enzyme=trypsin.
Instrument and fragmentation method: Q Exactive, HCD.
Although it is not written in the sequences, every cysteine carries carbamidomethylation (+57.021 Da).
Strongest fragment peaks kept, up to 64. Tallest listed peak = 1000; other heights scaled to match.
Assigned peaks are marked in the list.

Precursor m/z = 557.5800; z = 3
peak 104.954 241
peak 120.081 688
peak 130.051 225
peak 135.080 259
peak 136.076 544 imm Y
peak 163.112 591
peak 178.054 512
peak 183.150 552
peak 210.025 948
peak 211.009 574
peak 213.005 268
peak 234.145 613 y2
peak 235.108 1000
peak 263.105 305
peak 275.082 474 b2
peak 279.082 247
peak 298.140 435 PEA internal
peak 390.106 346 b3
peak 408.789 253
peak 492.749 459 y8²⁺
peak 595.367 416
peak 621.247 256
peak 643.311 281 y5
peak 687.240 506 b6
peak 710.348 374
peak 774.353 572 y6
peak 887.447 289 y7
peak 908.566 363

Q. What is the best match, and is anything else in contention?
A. NCDPEAPLMM[Oxidation]YVSK (0.98)

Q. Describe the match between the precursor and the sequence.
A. Taking 557.5789 as the calculated m/z, the error equals +1.9 ppm.

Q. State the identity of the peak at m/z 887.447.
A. Assignment for m/z 887.447: y7, i.e. the last 7 residues (LMMYVSK), charge 1+.

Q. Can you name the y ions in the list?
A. y2, y5, y6, y7 and y8.

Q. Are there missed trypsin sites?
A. No missed cleavages.